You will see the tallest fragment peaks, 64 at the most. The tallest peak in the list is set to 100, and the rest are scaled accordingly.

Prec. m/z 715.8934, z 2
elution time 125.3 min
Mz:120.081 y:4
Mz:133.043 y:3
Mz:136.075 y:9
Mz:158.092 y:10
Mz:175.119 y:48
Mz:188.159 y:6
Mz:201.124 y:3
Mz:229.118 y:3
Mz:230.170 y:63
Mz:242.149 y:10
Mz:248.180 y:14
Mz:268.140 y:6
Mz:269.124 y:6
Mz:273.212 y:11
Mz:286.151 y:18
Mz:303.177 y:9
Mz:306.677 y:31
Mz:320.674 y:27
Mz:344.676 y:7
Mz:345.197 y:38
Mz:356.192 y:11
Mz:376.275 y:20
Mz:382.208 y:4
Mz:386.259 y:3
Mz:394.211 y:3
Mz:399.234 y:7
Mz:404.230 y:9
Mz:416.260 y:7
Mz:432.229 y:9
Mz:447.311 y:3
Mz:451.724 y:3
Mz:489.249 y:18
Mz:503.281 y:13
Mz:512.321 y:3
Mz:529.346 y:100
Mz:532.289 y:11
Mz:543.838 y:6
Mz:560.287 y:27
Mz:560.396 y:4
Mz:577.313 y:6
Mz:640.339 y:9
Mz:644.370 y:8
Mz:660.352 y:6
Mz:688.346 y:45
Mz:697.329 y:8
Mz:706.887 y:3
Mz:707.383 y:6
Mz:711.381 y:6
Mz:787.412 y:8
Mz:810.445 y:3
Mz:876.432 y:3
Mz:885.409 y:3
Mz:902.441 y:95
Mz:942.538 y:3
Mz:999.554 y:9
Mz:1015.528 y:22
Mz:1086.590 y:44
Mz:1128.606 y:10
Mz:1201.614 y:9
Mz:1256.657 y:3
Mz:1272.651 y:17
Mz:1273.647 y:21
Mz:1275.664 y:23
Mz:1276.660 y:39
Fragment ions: 175.119 is y(1) +R, 303.177 is y(2) +Q, 416.260 is y(3) +L, 529.346 is y(4) +L, 644.370 is y(5) +D, 942.538 is y(8) +AQV, 999.554 is y(9) +G, 1086.590 is y(10) +S, 345.197 is b(1) +(+229.16)-D, 432.229 is b(2) +S, 489.249 is b(3) +G, 560.287 is b(4) +A, 688.346 is b(5) +Q, 787.412 is b(6) +V, 902.441 is b(7) +D, 1015.528 is b(8) +L, 1128.606 is b(9) +L, 1256.657 is b(10) +Q, 158.092 is y(1)-NH3, 286.151 is y(2)-NH3, 399.234 is y(3)-NH3, 512.321 is y(4)-NH3, 885.409 is b(7)-NH3, 404.230 is a(2), 532.289 is a(4), 660.352 is a(5), 706.887 is precursor-H2O++, 707.383 is precursor-NH3++, 201.124 is internal DL-CO, 229.118 is internal DL, 242.149 is internal LQ, 356.192 is internal GAQV, 230.170 is intact tag
Plausible peptides:
1) (+229.16)-DSGAQVDLLQR - confident
Formula: C57[13C]4H104N17[15N]O21; Precursor error: -0.4 ppm; Explained intensity: 67%; From protein: Nesprin-1 (SYNE1, Q8NF91); Position in protein: 5088-5098; Protein's organism: Homo sapiens; Observed mass: 1429.772 Da; Stretches of unproven order: none

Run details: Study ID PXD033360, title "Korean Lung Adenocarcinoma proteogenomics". Sample organism: Homo sapiens. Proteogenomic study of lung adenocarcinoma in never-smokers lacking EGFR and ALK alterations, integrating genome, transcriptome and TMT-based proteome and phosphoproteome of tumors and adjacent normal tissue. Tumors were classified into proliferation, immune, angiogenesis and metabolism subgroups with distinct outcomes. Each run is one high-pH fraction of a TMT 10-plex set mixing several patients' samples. Recorded for this sample: material: lung tissue; clinical group: never-smoker lung adenocarcinoma without EGFR or ALK alteration; extract: tryptic peptides, high-pH reversed-phase fraction, global proteome; fraction: 22. Cleavage enzyme: trypsin. The instrument in this experiment was Q Exactive; ions were fragmented by HCD.